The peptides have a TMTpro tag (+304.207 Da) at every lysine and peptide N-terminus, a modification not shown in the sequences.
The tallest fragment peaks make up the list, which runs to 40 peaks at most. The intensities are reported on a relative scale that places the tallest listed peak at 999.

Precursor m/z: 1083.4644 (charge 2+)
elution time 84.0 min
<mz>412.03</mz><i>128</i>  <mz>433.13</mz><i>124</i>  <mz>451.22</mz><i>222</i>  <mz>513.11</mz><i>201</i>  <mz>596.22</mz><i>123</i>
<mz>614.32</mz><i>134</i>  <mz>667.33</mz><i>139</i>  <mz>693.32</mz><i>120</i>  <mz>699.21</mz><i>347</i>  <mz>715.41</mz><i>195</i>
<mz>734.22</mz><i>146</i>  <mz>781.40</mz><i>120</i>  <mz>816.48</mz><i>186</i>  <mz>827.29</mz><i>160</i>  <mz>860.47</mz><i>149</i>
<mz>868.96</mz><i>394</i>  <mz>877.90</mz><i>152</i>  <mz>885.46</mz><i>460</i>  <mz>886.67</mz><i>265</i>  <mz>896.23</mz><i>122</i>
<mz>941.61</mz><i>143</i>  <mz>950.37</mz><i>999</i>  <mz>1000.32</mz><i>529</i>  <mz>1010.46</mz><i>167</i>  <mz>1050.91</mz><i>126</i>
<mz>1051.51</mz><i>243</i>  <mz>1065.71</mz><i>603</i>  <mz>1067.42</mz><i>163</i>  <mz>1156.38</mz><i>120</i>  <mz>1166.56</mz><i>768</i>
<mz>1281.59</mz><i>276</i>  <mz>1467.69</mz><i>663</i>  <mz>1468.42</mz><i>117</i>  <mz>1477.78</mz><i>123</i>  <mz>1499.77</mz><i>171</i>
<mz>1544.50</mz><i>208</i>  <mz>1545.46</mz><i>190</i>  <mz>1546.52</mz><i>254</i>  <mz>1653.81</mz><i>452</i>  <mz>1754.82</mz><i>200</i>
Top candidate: QYANDNGVDGEWTYDD
Match confidence: secure, 99%
Theoretical neutral mass: 2164.9146 Da | Precursor mass error: -0.2 ppm | Explained intensity: 48% | Backbone bonds with an ion: 11 of 15 | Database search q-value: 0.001 | Taxon: Streptococcus sp. | Residues the ladder does not order: D5-N6, G10-E11, Y14-D16
What each peak is: y3 412.03, b1 433.13, y4 513.11, b2 596.22, b3 667.33, y5 699.21, b4 781.40, y7 885.46, y8 1000.32, b6 1010.46, b7 1067.42, y10 1156.38, b8 1166.56, b9 1281.59, b11 1467.69, b12 1653.81, b13 1754.82

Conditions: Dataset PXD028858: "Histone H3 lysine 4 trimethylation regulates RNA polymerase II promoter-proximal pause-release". Species of origin: Mus musculus. Sample conditions: strain: E14 embryonic stem cells, DPY30-mAID; material: cells; extract: immunoprecipitate; mixed conditions: vehicle (DMSO) 0 h and auxin 8 h; anti-RNA polymerase II and IgG control pull-downs. For digestion, trypsin was used. Instrument and fragmentation method: Orbitrap Fusion Lumos, CID. Fragment tolerance: 0.5 m/z.